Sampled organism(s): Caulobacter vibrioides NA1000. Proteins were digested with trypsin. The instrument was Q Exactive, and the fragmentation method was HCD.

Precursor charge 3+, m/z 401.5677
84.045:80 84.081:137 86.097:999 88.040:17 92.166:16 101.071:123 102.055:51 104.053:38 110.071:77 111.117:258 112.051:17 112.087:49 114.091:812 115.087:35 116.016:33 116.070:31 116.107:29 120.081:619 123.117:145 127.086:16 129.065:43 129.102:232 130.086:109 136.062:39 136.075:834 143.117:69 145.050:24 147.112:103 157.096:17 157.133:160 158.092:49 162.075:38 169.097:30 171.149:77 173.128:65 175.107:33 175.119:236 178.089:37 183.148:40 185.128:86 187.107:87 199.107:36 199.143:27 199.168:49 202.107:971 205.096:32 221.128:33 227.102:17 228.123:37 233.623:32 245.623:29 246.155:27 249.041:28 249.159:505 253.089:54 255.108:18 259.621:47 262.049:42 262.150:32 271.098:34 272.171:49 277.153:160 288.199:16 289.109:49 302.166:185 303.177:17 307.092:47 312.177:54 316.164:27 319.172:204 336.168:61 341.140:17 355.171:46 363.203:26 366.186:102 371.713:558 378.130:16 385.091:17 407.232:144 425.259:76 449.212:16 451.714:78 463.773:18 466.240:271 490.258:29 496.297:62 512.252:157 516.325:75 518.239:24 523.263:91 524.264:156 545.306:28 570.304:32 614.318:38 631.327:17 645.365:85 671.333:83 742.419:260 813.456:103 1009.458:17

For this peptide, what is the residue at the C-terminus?
The residue is lysine (K).

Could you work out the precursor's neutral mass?
That works out to 1201.681 Da: (m/z − 1.00728) × 3.

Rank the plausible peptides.
LYIAPENRVK, 99%

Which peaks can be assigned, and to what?
86.097 → imm(L/I)
136.075 → imm(Y)
371.713 → y6²⁺
249.159 → a2
742.419 → y6
129.102 → y1-H2O
277.153 → b2
407.232 → y7²⁺
84.081 → imm(K-NH3)
130.086 → y1-NH3
813.456 → y7
147.112 → y1
645.365 → y5
84.045 → imm(E-H2O)
516.325 → y4
102.055 → imm(E)
112.087 → imm(R-NH3)
545.306 → y9²⁺
363.203 → y6-NH3²⁺
463.773 → y8²⁺

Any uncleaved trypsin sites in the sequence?
1, on the C-terminal side of R8.

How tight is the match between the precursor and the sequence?
Compared with the calculated m/z (401.5679), the error amounts to -0.5 ppm.

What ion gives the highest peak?
mz=86.097; ion=imm(L/I); description=the immonium ion of leucine or isoleucine